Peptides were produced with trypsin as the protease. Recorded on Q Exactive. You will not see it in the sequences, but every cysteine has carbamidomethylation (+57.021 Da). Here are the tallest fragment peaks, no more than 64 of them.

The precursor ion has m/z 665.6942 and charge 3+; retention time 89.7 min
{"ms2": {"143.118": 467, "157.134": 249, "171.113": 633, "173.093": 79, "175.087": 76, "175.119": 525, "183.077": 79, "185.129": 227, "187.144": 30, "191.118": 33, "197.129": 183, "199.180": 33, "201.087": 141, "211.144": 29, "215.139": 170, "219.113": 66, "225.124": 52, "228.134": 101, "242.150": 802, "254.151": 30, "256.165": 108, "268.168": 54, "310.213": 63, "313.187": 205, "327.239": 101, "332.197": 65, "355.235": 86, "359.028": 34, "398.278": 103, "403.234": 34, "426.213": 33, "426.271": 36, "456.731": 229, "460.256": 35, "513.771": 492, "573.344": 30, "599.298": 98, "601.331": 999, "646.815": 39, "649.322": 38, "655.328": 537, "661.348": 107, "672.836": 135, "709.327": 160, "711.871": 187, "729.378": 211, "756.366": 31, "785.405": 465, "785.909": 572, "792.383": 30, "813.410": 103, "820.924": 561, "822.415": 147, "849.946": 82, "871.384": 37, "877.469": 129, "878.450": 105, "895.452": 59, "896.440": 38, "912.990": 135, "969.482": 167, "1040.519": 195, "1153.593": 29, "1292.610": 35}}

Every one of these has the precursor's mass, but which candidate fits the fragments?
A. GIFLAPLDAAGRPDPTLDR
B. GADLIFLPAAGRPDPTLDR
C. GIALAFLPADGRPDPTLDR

The peptide is GIALAFLPADGRPDPTLDR (C). The counts of b and y ions that match are 7 for A, 5 for B and 16 for C.

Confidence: 99%
Fragment matches: 175.119 y1 +R, 403.234 y3 +LD, 601.331 y5 +PT, 813.410 y7 +PD, 513.771 y9²⁺ +GR, 655.328 y12²⁺ +PAD, 711.871 y13²⁺ +L, 785.405 y14²⁺ +F, 820.924 y15²⁺ +A, 877.469 y16²⁺ +L, 912.990 y17²⁺ +A, 171.113 b2 +GI, 242.150 b3 +A, 355.235 b4 +L, 426.271 b5 +A, 573.344 b6 +F, 646.815 y12-NH3²⁺, 143.118 a2, 327.239 a4, 398.278 a5, 157.134 IA-CO internal, 185.129 IA internal, 187.144 TL-CO internal, 191.118 AF-CO internal, 197.129 TL-H2O internal, 211.144 LP internal, 215.139 TL internal, 219.113 AF internal, 256.165 ALA internal, 332.197 LAF internal, 426.213 DGRP internal, 785.909 y14²⁺ isotope